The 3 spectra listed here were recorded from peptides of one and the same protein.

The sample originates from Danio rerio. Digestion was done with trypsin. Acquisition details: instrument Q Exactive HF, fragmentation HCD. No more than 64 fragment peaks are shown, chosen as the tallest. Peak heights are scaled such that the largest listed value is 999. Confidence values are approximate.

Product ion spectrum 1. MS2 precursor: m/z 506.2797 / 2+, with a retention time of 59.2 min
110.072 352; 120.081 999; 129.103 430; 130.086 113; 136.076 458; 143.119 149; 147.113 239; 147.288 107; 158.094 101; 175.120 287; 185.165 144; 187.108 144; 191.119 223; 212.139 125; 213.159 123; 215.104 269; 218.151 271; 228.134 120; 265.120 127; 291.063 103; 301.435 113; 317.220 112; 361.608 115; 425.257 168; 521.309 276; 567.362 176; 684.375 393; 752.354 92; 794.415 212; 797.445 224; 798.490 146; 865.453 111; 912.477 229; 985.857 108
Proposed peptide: VDIYGFVAK, probability 99%
Peak annotations: {"147.113": "y1 +K", "218.151": "y2 +A", "317.220": "y3 +V", "521.309": "y5 +GF", "684.375": "y6 +Y", "912.477": "y8 +DI", "215.104": "b2 +VD", "794.415": "b7", "865.453": "b8 +A", "129.103": "y1-H2O", "130.086": "y1-NH3", "187.108": "a2", "120.081": "Imm-F", "136.076": "Imm-Y"}

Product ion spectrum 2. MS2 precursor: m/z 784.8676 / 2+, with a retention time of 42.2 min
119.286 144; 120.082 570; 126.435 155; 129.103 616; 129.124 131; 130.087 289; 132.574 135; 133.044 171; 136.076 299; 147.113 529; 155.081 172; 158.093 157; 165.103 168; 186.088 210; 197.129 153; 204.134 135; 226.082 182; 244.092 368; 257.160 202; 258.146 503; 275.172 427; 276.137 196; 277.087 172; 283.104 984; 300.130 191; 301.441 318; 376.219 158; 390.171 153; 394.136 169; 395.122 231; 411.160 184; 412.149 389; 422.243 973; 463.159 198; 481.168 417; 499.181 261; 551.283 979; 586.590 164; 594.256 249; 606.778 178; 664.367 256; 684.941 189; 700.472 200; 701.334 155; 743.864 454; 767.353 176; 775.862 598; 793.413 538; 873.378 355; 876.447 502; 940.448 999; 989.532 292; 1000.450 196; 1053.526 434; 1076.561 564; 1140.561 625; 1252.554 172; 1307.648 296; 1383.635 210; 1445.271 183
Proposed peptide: QGNESIM[Oxidation]EIEFQK, probability 99%
Peak annotations: {"147.113": "y1 +K", "275.172": "y2 +Q", "422.243": "y3 +F", "551.283": "y4 +E", "664.367": "y5 +I", "793.413": "y6 +E", "940.448": "y7 +M[Oxidation]", "1053.526": "y8 +I", "1140.561": "y9 +S", "1383.635": "y11 +NE", "186.088": "b2 +QG", "300.130": "b3 +N", "129.103": "y1-H2O", "130.087": "y1-NH3", "257.160": "y2-H2O", "258.146": "y2-NH3", "876.447": "y7-CH4SO", "989.532": "y8-CH4SO", "1076.561": "y9-CH4SO", "283.104": "b3-NH3", "411.160": "b4-H2O", "412.149": "b4-NH3", "499.181": "b5-NH3", "1000.450": "b9-H2O", "158.093": "a2", "775.862": "prec-H2O^2", "226.082": "internal NE-H2O", "244.092": "internal NE", "276.137": "internal FQ", "277.087": "internal M[Oxidation]E", "390.171": "internal IM[Oxidation]E", "120.082": "Imm-F"}

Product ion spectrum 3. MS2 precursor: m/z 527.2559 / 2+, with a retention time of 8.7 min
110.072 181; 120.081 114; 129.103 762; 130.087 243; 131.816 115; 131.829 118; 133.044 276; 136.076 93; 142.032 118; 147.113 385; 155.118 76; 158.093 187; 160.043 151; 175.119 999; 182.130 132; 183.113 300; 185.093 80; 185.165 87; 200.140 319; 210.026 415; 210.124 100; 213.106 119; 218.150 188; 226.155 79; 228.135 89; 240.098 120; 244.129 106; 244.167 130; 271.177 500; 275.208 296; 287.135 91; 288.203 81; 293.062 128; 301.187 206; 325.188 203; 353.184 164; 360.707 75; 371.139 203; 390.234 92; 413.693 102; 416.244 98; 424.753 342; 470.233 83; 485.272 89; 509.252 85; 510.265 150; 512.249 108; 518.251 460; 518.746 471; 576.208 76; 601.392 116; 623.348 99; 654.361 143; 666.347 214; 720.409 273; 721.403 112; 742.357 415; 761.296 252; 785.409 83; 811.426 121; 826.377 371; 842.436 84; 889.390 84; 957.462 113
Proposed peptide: QVC[Carbamidomethyl]FEDKK, probability 99%
Peak annotations: {"147.113": "y1 +K", "275.208": "y2 +K", "390.234": "y3 +D", "666.347": "y5 +FE", "826.377": "y6 +C[Carbamidomethyl]", "413.693": "y6^2", "228.135": "b2 +QV", "129.103": "y1-H2O", "130.087": "y1-NH3", "210.124": "b2-H2O", "371.139": "b3-NH3", "761.296": "b6-H2O", "889.390": "b7-H2O", "200.140": "a2", "518.251": "prec-H2O^2", "518.746": "prec-NH3^2", "120.081": "Imm-F", "133.044": "Imm-C(cam)"}

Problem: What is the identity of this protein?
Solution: Receptor-type tyrosine-protein phosphatase C isoform X1 (ptprc, A0AC58II58).